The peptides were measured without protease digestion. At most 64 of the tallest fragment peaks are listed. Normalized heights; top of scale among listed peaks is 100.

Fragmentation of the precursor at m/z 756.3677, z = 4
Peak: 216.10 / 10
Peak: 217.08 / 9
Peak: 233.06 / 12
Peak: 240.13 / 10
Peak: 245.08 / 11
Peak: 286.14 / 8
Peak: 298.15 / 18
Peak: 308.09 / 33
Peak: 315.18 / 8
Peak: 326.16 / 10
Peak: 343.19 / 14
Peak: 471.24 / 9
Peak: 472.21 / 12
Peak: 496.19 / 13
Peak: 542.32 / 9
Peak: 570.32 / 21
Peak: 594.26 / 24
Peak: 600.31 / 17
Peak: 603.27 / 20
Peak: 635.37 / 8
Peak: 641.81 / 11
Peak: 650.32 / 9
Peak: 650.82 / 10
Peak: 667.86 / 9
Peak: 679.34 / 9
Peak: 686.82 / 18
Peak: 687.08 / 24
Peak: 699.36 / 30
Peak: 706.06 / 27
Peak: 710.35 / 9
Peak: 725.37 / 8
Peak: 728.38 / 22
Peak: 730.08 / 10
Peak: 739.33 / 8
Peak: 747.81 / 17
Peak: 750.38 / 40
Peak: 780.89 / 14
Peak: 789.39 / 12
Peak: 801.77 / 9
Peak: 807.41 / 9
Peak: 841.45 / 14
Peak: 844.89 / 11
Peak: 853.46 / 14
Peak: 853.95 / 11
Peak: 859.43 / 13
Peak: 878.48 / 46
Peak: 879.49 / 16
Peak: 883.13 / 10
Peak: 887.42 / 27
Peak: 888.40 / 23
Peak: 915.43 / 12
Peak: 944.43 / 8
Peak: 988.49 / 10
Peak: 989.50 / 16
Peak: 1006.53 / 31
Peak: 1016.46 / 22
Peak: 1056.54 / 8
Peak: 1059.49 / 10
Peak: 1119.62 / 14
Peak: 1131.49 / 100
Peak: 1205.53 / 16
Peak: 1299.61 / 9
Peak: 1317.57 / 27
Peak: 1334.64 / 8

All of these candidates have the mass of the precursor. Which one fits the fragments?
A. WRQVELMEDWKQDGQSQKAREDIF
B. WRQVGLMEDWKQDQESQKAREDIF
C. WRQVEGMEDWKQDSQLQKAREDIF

C, that is, WRQVEGMEDWKQDSQLQKAREDIF. Matched b and y ions by option: 9 for A, 8 for B and 20 for C.

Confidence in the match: 0.99
Peaks accounted for: 679.34 -> y5, 750.38 -> y6 +A, 878.48 -> y7 +K, 1006.53 -> y8 +Q, 1119.62 -> y9 +L, 667.86 -> y11 2+ +SQ, 725.37 -> y12 2+ +D, 789.39 -> y13 2+ +Q, 853.46 -> y14 2+ +K, 343.19 -> b2 +WR, 471.24 -> b3 +Q, 570.32 -> b4 +V, 699.36 -> b5 +E, 887.42 -> b7 +GM, 1016.46 -> b8 +E, 1131.49 -> b9 +D, 1317.57 -> b10 +W, 844.89 -> b13 2+ +KQD, 888.40 -> b14 2+ +S, 915.43 -> b22 3+, 989.50 -> y8-NH3, 780.89 -> y13-NH3 2+, 326.16 -> b2-NH3, 542.32 -> a4, 859.43 -> a7, 216.10 -> int SQ, 217.08 -> int ED-CO, 245.08 -> int ED, 286.14 -> int VEG, 315.18 -> int WK, 472.21 -> int ARED